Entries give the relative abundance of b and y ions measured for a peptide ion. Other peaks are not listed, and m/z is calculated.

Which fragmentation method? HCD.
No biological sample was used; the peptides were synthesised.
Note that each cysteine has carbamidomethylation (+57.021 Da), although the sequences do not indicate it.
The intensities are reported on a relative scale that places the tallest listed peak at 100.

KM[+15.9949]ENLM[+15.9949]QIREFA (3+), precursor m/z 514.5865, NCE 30
    [763.41,100.0] y6
    [632.31,91.8] b5
    [653.32,84.5] b10++
    [522.27,53.2] y4
    [635.35,52.3] y5
    [519.22,48.2] b4
    [390.17,18.2] b6++
    [726.85,17.2] b11++
    [237.12,16.9] y2
    [910.45,11.1] y7
    [779.34,10.0] b6
    [316.66,9.8] b5++
    [907.40,7.2] b7
    [276.14,7.1] b2
    [512.27,6.5] y8++
    [455.73,6.5] y7++
    [588.80,5.1] b9++
    [405.18,4.1] b3
    [382.21,3.3] y6++
    [260.12,2.8] b4++

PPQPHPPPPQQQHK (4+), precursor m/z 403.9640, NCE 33
    [557.28,100.0] b5
    [431.73,63.6] y7++
    [480.26,63.2] y8++
    [327.67,59.5] b6++
    [654.34,55.0] b6
    [376.20,39.5] b7++
    [765.40,38.7] y6
    [420.22,29.8] b4
    [862.45,29.8] y7
    [959.51,28.7] y8
    [284.17,28.1] y2
    [195.11,27.9] b2
    [424.72,27.1] b8++
    [323.17,24.5] b3
    [279.15,23.7] b5++
    [147.11,19.3] y1
    [709.87,18.7] y12++
    [505.93,17.8] y13+++

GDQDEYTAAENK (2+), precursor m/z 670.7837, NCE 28
    [633.32,100.0] y6
    [796.38,87.8] y7
    [1040.45,75.1] y9
    [461.24,55.4] y4
    [925.43,49.1] y8
    [532.27,44.2] y5
    [261.16,36.5] y2
    [390.20,28.0] y3
    [416.14,23.4] b4
    [301.11,21.5] b3
    [545.18,20.0] b5
    [173.06,18.7] b2
    [584.76,12.5] y10++

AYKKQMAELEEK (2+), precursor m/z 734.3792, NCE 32
    [1105.56,100.0] y9
    [617.33,81.6] y10++
    [977.46,76.8] y8
    [276.16,51.6] y2
    [849.40,50.8] y7
    [518.28,40.7] y4
    [718.36,34.2] y6
    [147.11,32.2] y1
    [619.36,23.8] b5
    [698.86,22.8] y11++
    [405.20,22.7] y3
    [1233.65,22.0] y10
    [647.32,18.2] y5
    [491.30,17.2] b4
    [1192.60,17.1] b10
    [950.48,15.4] b8
    [750.40,13.0] b6
    [553.28,12.6] y9++
    [235.11,11.4] b2
    [1063.56,9.2] b9
    [1321.65,8.8] b11
    [363.20,8.0] b3
    [661.33,6.6] b11++
    [821.43,6.3] b7
    [596.81,5.0] b10++
    [532.28,3.7] b9++

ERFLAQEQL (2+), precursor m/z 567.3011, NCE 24
    [745.40,100.0] b6
    [874.44,79.4] b7
    [617.34,61.2] b5
    [546.30,48.8] b4
    [437.72,46.9] b7++
    [501.75,38.9] b8++
    [260.16,30.5] y2
    [1002.50,30.1] b8
    [132.10,14.9] y1
    [389.20,13.7] y3
    [373.20,13.1] b6++
    [286.15,11.4] b2
    [517.26,9.1] y4
    [588.30,9.0] y5
    [433.22,4.3] b3
    [848.45,3.6] y7
    [701.38,1.3] y6
    [309.17,1.2] b5++

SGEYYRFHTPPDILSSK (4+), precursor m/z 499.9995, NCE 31
    [321.18,100.0] y3
    [725.82,94.4] b12++
    [434.26,70.1] y4
    [147.11,48.1] y1
    [428.74,44.6] y8++
    [234.14,35.4] y2
    [759.42,31.4] y7
    [856.48,26.1] y8
    [1141.51,25.6] b9
    [145.06,15.7] b2
    [520.73,15.6] b8++
    [782.36,15.4] b13++
    [571.26,15.3] b9++
    [547.34,12.9] y5
    [662.37,12.4] y6
    [1040.46,10.5] b8
    [217.63,9.6] y4++
    [274.10,6.9] b3
    [619.78,6.3] b10++
    [637.32,5.6] y16+++
    [380.22,5.2] y7++
    [903.40,5.1] b7
    [756.33,5.0] b6
    [862.44,4.7] y14++
    [484.22,4.0] b12+++
    [575.30,4.0] y14+++
    [699.38,2.7] y12++
    [621.33,2.4] y11++
    [547.80,2.3] y10++

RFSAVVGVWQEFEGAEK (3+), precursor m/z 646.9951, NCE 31
    [816.47,100.0] b8
    [717.40,92.6] b7
    [809.37,49.1] y7
    [1123.51,38.6] y9
    [937.43,33.4] y8
    [680.33,32.2] y6
    [561.31,29.0] b5
    [660.38,21.5] b6
    [147.11,21.4] y1
    [404.21,20.6] y4
    [501.78,15.3] b9++
    [1002.55,14.1] b9
    [276.16,11.7] y2
    [533.26,10.9] y5
    [359.21,10.3] b7++
    [330.70,8.4] b6++
    [630.33,6.9] b11++
    [408.74,5.4] b8++

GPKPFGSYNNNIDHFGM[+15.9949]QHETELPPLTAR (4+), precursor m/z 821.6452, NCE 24
    [817.39,100.0] y21+++
    [1001.13,92.8] y26+++
    [654.39,90.4] y6
    [283.18,66.5] b3
    [997.57,39.5] y9
    [155.08,37.3] b2
    [327.70,35.4] y6++
    [839.70,30.9] b22+++
    [877.40,25.1] b23+++
    [779.37,17.9] y20+++
    [767.48,17.0] y7
    [1126.61,16.6] y10
    [763.00,15.8] b20+++
    [997.97,15.8] y17++
    [796.69,13.4] b21+++
    [557.34,13.2] y5
    [1111.54,13.0] y19++
    [940.46,12.9] y16++
    [627.31,12.4] y16+++
    [771.36,12.2] b14++
    [871.74,12.0] y22+++
    [798.40,11.9] y14++
    [896.52,11.2] y8
    [671.35,9.3] b7
    [175.12,8.7] y1
    [563.81,8.3] y10++
    [527.30,6.3] b5

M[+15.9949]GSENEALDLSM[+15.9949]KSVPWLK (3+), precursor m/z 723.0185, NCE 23
    [873.96,100.0] y15++
    [752.42,93.8] y13++
    [938.48,93.5] y16++
    [1010.51,79.3] y18++
    [205.06,65.9] b2
    [982.00,64.6] y17++
    [543.33,53.4] y4
    [602.84,51.5] y10++
    [660.36,46.1] y11++
    [816.94,45.0] y14++
    [716.90,34.2] y12++
    [546.30,26.0] y9++
    [147.11,22.4] y1
    [292.10,17.6] b3
    [421.14,17.1] b4
    [729.43,15.6] y6
    [963.37,11.3] b9
    [1091.59,9.8] y9
    [260.20,8.1] y2
    [812.86,6.3] b15++
    [1076.46,6.1] b10

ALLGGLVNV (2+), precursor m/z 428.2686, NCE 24
    [185.13,100.0] b2
    [525.34,95.9] b6
    [232.13,91.8] y2
    [118.09,58.8] y1
    [412.26,44.1] b5
    [624.41,42.4] b7
    [671.41,27.4] y7
    [298.21,25.1] b3
    [738.45,22.5] b8
    [331.20,15.7] y3

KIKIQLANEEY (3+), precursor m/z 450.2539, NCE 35
    [182.08,100.0] y1
    [455.30,7.4] b8++
    [242.19,6.4] b2
    [519.82,5.4] b9++
    [795.55,3.7] b7
    [398.28,2.6] b7++
    [611.42,2.6] b5
    [724.51,2.1] b6
    [362.76,2.1] b6++
    [483.37,1.6] b4
    [1038.63,1.5] b9
    [584.34,0.4] b10++
    [306.22,0.4] b5++
    [311.12,0.2] y2